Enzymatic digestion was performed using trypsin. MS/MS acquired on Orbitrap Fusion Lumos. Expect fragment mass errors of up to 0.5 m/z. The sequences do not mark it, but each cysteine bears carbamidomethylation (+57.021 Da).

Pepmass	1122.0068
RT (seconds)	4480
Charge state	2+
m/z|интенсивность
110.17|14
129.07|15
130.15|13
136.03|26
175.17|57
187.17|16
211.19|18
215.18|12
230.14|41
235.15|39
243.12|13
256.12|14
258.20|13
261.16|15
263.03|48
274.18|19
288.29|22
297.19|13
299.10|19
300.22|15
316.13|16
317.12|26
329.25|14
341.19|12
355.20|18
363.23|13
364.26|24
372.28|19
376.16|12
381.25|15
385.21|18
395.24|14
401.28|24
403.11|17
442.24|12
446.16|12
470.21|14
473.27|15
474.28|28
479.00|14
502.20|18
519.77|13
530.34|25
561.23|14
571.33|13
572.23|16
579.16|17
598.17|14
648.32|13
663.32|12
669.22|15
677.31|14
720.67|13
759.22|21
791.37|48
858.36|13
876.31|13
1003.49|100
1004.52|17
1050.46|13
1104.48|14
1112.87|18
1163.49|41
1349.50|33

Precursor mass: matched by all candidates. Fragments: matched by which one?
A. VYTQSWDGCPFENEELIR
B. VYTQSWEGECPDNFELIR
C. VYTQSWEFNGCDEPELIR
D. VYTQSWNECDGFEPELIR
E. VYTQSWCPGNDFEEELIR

B, that is, VYTQSWEGECPDNFELIR. Ion matches (b and y): 8 for A, 13 for B, 9 for C, 8 for D and 9 for E.

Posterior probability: 99%
Fragment matches: imm Y (136.03); y1 (175.17); a2 (235.15); b2 (263.03); y2 (288.29); b3 (364.26); y3 (401.28); b4-H2O (474.28); y4 (530.34); b5-H2O (561.23); b5 (579.16); y5 (677.31); y6 (791.37); b7-H2O or y14²⁺ (876.31); y8 (1003.49); y8 M+1 (1004.52); parent-H2O²⁺ (1112.87); y9 (1163.49); y11 (1349.50)